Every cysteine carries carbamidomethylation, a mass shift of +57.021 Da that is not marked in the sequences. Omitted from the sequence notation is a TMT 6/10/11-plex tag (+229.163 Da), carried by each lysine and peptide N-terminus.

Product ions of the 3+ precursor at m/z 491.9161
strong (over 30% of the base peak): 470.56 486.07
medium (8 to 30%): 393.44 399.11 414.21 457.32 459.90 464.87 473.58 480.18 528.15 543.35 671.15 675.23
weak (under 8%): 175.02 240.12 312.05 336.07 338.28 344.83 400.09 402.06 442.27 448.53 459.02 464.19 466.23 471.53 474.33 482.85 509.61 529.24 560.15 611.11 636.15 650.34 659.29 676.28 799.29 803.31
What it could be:
- ALEQQM(ox)ESHR | almost certain
Modifications: oxidation on M6
Elemental formula: C57[13C]4H101N18[15N]O21S
Share of listed intensity explained: 46%
Bond coverage: 8 of 9
Measured neutral mass: 1472.726 Da
Stretches of unproven order: A1-L2
What each peak is: 175.02 = y1; 312.05 = y2; 399.11 = y3; 528.15 = y4; 675.23 = y5; 338.28 = y5(2+); 803.31 = y6; 402.06 = y6(2+); 466.23 = y7(2+); 414.21 = b2; 543.35 = b3; 799.29 = b5; 473.58 = b6(2+); 650.34 = b9(2+); 457.32 = y7-H2O(2+); 464.87 = b6-H2O(2+); 486.07 = precursor-H2O(3+); 676.28 = y5+i

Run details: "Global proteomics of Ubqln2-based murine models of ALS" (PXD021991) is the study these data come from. Organisms in this study: Homo sapiens and Mus musculus. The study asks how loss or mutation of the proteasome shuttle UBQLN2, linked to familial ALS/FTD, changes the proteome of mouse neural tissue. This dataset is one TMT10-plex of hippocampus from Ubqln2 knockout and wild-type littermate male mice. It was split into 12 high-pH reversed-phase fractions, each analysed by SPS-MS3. Conditions of this sample: material: hippocampus; tmt channels: Ubqln2 knockout and wild type littermates mixed; method: TMT10-plex SPS-MS3, Orbitrap Fusion; fraction: 9. Digestion: trypsin. These are CID spectra. MS2 resolution: low (0.5 m/z tolerance).